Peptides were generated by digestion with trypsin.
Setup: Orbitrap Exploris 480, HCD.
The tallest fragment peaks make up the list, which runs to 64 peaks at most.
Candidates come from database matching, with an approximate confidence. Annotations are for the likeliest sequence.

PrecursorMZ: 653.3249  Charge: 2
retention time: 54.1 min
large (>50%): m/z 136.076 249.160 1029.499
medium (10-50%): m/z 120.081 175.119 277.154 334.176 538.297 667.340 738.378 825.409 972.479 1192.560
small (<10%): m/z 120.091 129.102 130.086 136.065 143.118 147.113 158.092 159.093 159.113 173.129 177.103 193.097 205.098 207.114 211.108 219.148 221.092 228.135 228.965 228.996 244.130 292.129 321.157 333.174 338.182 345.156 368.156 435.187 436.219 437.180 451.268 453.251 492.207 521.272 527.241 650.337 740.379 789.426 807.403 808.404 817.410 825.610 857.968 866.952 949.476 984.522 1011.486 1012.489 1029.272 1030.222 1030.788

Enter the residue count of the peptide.
It contains 11 residues.

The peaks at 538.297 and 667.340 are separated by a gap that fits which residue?
The difference is 129.043, which corresponds to glutamate (E), residue mass 129.043.

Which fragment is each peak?
- 120.08: immonium F
- 136.08: immonium Y
- 158.09: y1-NH3
- 175.12: y1
- 177.10: int(GF-CO)
- 193.10: int(YG-CO)
- 205.10: int(GF)
- 221.09: int(YG)
- 249.16: a2
- 277.15: b2
- 292.13: int(GFS)
- 321.16: y2-NH3
- 334.18: b3
- 338.18: y2
- 435.19: int(FSAE)
- 451.27: y3
- 521.27: y4-NH3
- 538.30: y4
- 667.34: y5
- 738.38: y6
- 807.40: y7-H2O
- 808.40: y7-H2O isotope
- 825.41: y7
- 972.48: y8
- 1011.49: y9-H2O
- 1012.49: y9-H2O isotope
- 1029.50: y9
- 1192.56: y10

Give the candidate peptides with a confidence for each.
IYGFSAESIYR
Est. probability: 0.99
Other candidates: nothing close

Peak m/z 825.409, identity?
The signal at m/z 825.409 is annotated y7: the last 7 residues (SAESIYR), charge 1+.

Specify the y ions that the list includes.
y1, y2, y3, y4, y5, y6, y7, y8, y9 and y10.